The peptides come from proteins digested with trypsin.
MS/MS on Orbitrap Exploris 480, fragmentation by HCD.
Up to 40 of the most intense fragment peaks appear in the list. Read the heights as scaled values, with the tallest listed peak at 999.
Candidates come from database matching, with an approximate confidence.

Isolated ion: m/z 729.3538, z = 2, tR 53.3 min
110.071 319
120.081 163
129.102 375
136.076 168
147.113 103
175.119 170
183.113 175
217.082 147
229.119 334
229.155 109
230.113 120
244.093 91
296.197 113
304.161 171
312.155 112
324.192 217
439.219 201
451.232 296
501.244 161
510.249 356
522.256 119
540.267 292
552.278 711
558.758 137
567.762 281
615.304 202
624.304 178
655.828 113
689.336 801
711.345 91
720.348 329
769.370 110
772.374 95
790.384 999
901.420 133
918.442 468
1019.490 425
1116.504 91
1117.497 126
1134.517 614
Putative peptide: (-17.03)-QVIDTQTHTFRE
Confidence: 99%
Modified residues: cyclisation to pyroglutamate on the N-terminus | Elemental formula: C63H96N18O22 | Monoisotopic mass: 1456.6947 Da | Precursor error: -1.1 ppm | Intensity explained: 88% | Bond coverage: 10 of 11 | Measured neutral mass: 1456.693 Da | Order taken from the database: Q1-V2
Peak identities: 304.16 y2, 451.23 y3, 552.28 y4, 689.34 y5, 790.38 y6, 918.44 y7, 1019.49 y8, 510.25 y8++, 1134.52 y9, 567.76 y9++, 624.30 y10++, 324.19 b3, 439.22 b4, 540.27 b5, 769.37 b7, 655.83 b11++, 772.37 y6-H2O, 901.42 y7-NH3, 501.24 y8-H2O++, 1116.50 y9-H2O, 1117.50 y9-NH3, 558.76 y9-H2O++, 615.30 y10-H2O++, 522.26 b5-H2O, 183.11 a2, 296.20 a3, 720.35 precursor-H2O++, 217.08 internal DT, 229.12 internal ID, 230.11 internal TQ, 110.07 Imm-H, 120.08 Imm-F